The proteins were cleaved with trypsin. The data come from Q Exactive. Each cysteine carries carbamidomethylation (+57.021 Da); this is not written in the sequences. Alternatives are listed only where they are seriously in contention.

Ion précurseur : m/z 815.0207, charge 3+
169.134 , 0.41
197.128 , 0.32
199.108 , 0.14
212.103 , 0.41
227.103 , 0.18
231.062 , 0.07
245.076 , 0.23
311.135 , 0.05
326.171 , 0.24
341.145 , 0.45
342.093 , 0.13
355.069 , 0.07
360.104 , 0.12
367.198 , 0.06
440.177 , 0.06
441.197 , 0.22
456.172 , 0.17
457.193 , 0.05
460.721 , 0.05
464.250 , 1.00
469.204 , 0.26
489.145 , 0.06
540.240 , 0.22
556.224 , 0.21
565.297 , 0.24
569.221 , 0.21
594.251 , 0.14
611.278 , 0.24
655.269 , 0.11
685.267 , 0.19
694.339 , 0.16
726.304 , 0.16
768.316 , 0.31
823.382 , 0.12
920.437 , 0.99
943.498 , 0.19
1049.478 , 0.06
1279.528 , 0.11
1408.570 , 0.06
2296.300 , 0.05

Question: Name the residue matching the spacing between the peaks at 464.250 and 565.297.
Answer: The peaks are 101.047 apart, matching threonine (T) with residue mass 101.048.

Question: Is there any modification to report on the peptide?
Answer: Yes: acetylation on the N-terminus.

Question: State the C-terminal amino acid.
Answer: The residue is lysine (K).

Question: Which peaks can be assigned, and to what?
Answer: 464.250: y4, 920.437: y8, 341.145: internal PNE, 169.134: internal PV-CO, 212.103: internal PN, 197.128: internal PV, 768.316: b7, 469.204: internal PNEQ, 611.278: internal PNEQAA, 326.171: internal PVE, 565.297: y5, 245.076: internal ED, 540.240: internal PNEQA, 441.197: internal PVED, 556.224: internal PVEDD, 569.221: b5, 685.267: internal PVEDDE, 227.103: internal EP, 456.172: internal DPNE, 694.339: y6, 199.108: internal TP, 342.093: internal EDD-H2O, 360.104: internal EDD, 823.382: y7, 231.062: internal DD, 489.145: internal EDDE, 1049.478: y9, 367.198: y3, 1408.570: y12, 440.177: b4, 457.193: internal PEET, 460.721: y8^2+

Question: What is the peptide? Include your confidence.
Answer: [+42.0106]-ADPNEQAAPVEDDEPEETPGYK [secure]

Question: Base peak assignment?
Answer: At m/z 464.250: y4, corresponding to the last 4 residues (PGYK), charge 1+.

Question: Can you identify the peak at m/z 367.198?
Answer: For m/z 367.198, the assignment is y3: the last 3 residues (GYK), charge 1+.

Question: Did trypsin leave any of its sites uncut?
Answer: Zero.

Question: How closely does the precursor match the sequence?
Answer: The theoretical m/z is 815.0188, which gives an error of +2.3 ppm.